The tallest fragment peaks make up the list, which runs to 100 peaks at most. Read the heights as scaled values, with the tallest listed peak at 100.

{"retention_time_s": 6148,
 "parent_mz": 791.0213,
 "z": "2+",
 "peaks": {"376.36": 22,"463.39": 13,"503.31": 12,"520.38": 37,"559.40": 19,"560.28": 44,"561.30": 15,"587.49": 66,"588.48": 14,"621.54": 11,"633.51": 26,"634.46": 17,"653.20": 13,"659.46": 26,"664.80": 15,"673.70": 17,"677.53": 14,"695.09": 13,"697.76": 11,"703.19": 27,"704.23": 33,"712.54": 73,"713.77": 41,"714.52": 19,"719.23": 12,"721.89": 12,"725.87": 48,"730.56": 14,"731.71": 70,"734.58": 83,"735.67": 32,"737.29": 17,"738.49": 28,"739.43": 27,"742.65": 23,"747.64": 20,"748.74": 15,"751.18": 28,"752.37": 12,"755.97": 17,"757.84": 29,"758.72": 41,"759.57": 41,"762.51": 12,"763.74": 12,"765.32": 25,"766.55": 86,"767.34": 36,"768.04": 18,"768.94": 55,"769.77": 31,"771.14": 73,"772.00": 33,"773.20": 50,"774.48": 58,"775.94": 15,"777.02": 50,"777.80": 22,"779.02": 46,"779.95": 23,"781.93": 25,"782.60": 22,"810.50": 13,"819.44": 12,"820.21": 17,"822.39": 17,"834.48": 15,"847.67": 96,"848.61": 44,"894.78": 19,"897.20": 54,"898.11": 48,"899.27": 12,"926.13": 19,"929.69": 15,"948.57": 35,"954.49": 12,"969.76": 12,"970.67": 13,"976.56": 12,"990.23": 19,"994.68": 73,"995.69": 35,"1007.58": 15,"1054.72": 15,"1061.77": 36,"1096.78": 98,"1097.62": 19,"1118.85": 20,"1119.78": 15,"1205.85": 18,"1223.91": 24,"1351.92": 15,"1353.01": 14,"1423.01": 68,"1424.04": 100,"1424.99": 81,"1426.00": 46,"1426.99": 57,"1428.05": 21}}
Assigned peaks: 376.36 = y1 +K[TMT6plex]; 463.39 = y2 +S; 520.38 = y3 +G; 633.51 = y4 +L; 994.68 = y7 +FLT; 587.49 = b1 +[TMT6plex]-K[TMT6plex]; 948.57 = b4 +FLT; 1061.77 = b5 +L; 1118.85 = b6 +G; 1205.85 = b7 +S; 734.58 = y5 or b2; 847.67 = y6 or b3; 588.48 = b1 isotope; 995.69 = y7 isotope; 1119.78 = b6 isotope
Best candidate: [TMT6plex]-K[TMT6plex]FLTLGSK[TMT6plex] [confident, 99%]
PTMs: a TMT 6/10/11-plex tag on the N-terminus, a TMT 6/10/11-plex tag on K1 and a TMT 6/10/11-plex tag on K8
Chemical formula: C66[13C]12H132N13[15N]3O17
Intensity explained: 19%
Order not fixed by the main ion series: F2-T4

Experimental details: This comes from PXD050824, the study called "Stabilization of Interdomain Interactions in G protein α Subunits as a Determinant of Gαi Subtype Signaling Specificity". Derived from Homo sapiens. The proteins had been digested by trypsin. Acquired on Orbitrap Fusion with CID. Expect fragment mass errors of up to 0.5 m/z.